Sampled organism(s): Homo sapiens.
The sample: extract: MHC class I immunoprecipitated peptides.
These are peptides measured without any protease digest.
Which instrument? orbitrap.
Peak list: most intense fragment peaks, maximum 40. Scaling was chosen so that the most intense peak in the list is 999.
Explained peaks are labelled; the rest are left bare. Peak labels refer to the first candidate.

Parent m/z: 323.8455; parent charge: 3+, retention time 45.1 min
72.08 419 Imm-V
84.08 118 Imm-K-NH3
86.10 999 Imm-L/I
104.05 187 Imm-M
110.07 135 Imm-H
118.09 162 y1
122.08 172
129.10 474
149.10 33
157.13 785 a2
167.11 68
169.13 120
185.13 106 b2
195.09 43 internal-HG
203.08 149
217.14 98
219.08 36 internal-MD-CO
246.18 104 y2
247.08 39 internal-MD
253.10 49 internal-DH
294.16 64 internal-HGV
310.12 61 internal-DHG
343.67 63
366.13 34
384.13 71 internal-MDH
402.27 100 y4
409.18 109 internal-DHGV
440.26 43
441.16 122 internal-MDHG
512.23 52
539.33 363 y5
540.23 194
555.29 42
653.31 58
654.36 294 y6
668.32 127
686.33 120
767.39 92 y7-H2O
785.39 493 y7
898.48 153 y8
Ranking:
- ALMDHGVKV: confident, 99%
Mods: none
Formula: C42H72N12O12S
Precursor mass error: +3.4 ppm
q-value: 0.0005
Protein match: Amyloid protein-binding protein 2 (APPBP2, Q92624)
Residues: 85-93
Protein's organism: Homo sapiens
Order not shown by the fragments: G6-V7